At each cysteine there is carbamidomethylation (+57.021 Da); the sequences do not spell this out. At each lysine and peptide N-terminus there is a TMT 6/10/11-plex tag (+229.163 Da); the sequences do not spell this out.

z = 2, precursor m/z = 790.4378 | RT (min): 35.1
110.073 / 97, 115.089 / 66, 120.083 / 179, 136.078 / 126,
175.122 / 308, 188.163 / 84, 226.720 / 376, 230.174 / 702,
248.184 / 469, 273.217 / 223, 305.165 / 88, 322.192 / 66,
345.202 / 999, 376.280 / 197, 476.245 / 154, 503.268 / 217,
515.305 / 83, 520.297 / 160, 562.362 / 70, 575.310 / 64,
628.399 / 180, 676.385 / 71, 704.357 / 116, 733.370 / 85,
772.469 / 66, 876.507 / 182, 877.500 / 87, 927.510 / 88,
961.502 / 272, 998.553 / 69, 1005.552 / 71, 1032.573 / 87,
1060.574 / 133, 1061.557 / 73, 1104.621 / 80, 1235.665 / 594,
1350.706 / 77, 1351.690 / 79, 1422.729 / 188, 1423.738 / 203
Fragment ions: 175.12 (y1 +R), 322.19 (y2 +F), 520.30 (y4 +PT), 676.39 (y6 +GV), 876.51 (y8 +SL), 1005.55 (y9 +E), 1104.62 (y10 +V), 1235.67 (y11 +M), 345.20 (b1 +N(+0.98)), 476.25 (b2 +M), 575.31 (b3 +V), 704.36 (b4 +E), 961.50 (b7 +SLG), 1060.57 (b8 +V), 305.17 (y2-NH3), 1032.57 (a8), 120.08 (imm(F)), 230.17 (tag ion), 877.50 (y8 iso1)
ID: N(+0.98)MVESLGVPTFR
Estimated confidence: 99%
Mods: deamidation on N1
Chemical formula: C67[13C]4H115N16[15N]O21S
Monoisotopic mass: 1578.8279 Da
Precursor mass error: +21.0 ppm
Backbone bonds with an ion: 9 of 11

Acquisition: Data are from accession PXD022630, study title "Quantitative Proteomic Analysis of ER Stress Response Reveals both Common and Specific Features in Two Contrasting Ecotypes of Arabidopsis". The sample was prepared from Arabidopsis thaliana. Conditions of this sample: material: whole seedlings. The digestion used trypsin. Which instrument and fragmentation? Q Exactive and HCD.